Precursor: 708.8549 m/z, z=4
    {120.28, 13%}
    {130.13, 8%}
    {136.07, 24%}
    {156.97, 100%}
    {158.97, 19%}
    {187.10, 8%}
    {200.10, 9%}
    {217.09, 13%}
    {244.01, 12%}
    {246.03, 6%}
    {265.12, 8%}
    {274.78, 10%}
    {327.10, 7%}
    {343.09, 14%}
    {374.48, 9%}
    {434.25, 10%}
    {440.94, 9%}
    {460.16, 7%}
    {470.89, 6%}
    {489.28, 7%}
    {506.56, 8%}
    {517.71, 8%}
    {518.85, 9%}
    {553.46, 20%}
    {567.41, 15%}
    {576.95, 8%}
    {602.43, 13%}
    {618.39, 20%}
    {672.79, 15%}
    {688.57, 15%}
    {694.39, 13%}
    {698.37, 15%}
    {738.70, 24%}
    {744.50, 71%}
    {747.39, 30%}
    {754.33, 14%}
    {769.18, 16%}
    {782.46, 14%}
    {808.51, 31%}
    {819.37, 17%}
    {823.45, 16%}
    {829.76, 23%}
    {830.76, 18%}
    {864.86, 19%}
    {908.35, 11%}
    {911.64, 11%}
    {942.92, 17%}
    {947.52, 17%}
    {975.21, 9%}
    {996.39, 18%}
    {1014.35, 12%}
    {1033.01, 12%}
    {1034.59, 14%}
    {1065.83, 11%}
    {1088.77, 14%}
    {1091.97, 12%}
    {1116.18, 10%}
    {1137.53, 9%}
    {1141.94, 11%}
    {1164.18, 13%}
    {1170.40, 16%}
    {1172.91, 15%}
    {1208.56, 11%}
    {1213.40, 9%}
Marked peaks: 130.13 = y1-NH3 | 158.97 = W immonium | 246.03 = b3 | 343.09 = b4-H2O | 374.48 = y6++ | 434.25 = y3 | 489.28 = b5 | 553.46 = y10++ | 602.43 = b6 | 618.39 = y5 | 672.79 = y17+++ | 744.50 = y19+++ | 747.39 = y6 | 829.76 = y14++ | 864.86 = b15++ | 942.92 = y16++ | 947.52 = y8 | 1034.59 = y9 | 1065.83 = y18++ | 1116.18 = y19++ | 1172.91 = y20++
Candidate: SGTDQITNMLIHETWASSIEALMRK
Reliability: very strong, 99%
Mods: none
Formula: C121H198N34O40S2
Error: -1.4 ppm
Cleavages seen: 13 of 24
Protein: A-kinase anchor protein SPHKAP (Sphkap, Q6NSW3)
Taxon: Mus musculus
Measured neutral mass: 2831.390 Da

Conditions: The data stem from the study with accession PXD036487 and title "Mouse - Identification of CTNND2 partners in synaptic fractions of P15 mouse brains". The sample was obtained from Mus musculus. The protease used was trypsin. Fragmentation: HCD; instrument: Orbitrap Fusion. Fragments were measured at unit resolution, so match them within 0.5 m/z.